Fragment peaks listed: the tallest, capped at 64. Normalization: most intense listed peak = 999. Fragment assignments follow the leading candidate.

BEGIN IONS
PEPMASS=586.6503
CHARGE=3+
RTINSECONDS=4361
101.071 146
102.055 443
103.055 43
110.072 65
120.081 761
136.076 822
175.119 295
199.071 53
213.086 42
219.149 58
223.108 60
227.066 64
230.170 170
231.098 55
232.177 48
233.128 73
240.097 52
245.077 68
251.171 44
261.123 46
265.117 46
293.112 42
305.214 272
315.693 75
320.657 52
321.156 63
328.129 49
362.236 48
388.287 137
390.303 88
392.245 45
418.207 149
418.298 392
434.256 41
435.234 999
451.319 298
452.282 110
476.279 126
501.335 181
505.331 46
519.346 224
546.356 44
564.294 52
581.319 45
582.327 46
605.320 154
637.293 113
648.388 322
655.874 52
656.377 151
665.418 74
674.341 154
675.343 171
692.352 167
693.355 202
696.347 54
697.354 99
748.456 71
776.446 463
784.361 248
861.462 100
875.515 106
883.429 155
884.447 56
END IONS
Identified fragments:
mz,ion
101.071,imm Q
102.055,imm E
120.081,imm F
136.076,imm Y
175.119,y1
213.086,internal DP
231.098,internal TE
233.128,internal PY-28
261.123,internal PY
305.214,whole tag
321.156,y2-17
390.303,a1
418.207,y3-17
418.298,b1
435.234,y3
501.335,b2-18
519.346,b2
637.293,y5
648.388,b3
748.456,a4
776.446,b4
784.361,y6
875.515,b5
883.429,y7
Rank 1: [TMTpro]-LTEQVVFSDPYR
Match confidence: 99%
PTMs: a TMTpro tag on the N-terminus
Calculated mass: 1756.9320 Da
Precursor error: -1.7 ppm
Share of listed intensity explained: 65%
Bond coverage: 9 of 11
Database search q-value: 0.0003
Observed mass: 1756.929 Da
Order not shown by the fragments: S8-D9, P10-Y11

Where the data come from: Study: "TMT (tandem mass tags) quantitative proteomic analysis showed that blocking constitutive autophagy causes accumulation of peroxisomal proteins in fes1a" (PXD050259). The sample is from Arabidopsis thaliana. Conditions of this sample: material: seedlings; medium: MS solid medium. Digestion of the proteins employed trypsin. Instrument: Q Exactive HF; fragmentation: HCD.